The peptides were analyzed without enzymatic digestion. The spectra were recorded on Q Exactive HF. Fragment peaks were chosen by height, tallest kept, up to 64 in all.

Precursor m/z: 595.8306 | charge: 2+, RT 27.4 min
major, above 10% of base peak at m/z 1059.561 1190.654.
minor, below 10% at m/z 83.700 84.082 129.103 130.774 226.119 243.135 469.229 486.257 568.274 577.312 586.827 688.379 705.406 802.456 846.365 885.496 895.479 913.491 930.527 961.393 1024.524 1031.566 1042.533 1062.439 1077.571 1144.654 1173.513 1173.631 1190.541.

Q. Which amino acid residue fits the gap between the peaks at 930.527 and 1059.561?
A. Between the peaks lies a gap of 129.034, matching glutamate (E), for which the residue mass is 129.043.

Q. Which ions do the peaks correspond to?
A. y4 (486.257), b4 (577.312), b5 +K (705.406), b6 +P (802.456), b7 +Q (930.527), b8 +E (1059.561), y2-H2O (243.135), y4-NH3 (469.229), b5-NH3 (688.379), b7-NH3 (913.491), b8-NH3 (1042.533), a8 (1031.566), precursor-H2O++ (586.827), precursor (1190.654), imm K-NH3 (84.082)

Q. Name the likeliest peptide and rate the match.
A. {"RKYEKPQEL": "almost certain, 99%"}
Probable second peptide in the scan: KTDYDTREY, charge 2, m/z 595.77; its peaks: y4 (568.274), y6 (846.365), y7 (961.393), y8 (1062.439)